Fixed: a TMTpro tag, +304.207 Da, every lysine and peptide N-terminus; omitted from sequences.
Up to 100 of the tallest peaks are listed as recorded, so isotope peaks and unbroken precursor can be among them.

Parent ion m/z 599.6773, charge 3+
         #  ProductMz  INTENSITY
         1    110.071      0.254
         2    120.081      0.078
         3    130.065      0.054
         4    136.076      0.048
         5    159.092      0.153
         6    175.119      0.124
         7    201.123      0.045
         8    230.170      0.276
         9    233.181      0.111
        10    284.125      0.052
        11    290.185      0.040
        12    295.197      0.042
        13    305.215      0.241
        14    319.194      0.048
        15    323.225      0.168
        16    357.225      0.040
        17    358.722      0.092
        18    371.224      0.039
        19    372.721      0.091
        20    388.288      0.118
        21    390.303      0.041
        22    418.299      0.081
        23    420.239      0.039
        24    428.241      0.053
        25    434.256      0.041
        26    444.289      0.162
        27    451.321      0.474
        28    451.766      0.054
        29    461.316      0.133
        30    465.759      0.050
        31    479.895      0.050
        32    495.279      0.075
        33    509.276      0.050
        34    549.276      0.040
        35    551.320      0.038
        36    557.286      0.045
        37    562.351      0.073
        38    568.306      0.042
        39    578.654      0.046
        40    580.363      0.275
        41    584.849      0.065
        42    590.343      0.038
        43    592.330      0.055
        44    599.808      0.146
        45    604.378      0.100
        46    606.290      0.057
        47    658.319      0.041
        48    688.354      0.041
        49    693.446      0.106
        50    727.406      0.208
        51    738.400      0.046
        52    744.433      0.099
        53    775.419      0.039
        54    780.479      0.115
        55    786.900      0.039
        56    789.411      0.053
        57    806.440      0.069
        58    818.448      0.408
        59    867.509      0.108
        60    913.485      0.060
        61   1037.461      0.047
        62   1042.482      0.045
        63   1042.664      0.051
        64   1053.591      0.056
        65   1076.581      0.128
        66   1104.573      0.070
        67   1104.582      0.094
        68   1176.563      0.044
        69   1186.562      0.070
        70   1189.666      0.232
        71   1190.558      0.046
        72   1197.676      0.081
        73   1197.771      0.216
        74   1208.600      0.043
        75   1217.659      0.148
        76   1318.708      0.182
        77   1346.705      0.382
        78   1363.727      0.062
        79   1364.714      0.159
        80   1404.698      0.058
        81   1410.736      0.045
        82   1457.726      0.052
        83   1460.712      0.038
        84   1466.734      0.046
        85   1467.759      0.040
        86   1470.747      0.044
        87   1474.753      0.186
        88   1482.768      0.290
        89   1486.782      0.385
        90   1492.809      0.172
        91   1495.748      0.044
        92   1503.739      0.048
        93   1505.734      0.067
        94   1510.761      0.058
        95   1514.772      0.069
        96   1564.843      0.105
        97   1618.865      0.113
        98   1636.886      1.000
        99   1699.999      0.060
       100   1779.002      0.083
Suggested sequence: RPGEWSSLEK - 0.99
Chemical formula: C68[13C]14H131N17[15N]4O23; Precursor mass error: +1.3 ppm; Bonds covered: 7 of 9; Species: Mus musculus; Residues the ladder does not order: P2-E4
Ion assignments: 159.092 is W immonium; 284.125 is internal-PGE; 305.215 is tag ion; 372.721 is b4(2+); 434.256 is y5(2+); 451.321 is y1; 461.316 is b1; 465.759 is b5(2+); 509.276 is b6(2+); 562.351 is y2-18; 580.363 is y2; 693.446 is y3; 727.406 is b4-17; 744.433 is b4; 780.479 is y4; 867.509 is y5; 913.485 is b5-17; 1053.591 is y6; 1076.581 is a7; 1104.573 is b7; 1189.666 is a8; 1217.659 is b8; 1318.708 is y9-18; 1346.705 is b9

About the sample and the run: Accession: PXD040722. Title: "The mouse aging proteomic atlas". Sampled organism(s): Mus musculus. Recorded for this sample: strain: C57BL/6J; genotype: wild type; mixed in run: ages 6, 15, 24 and 30 months. Protease for the digest: trypsin. MS used: Orbitrap Fusion Lumos.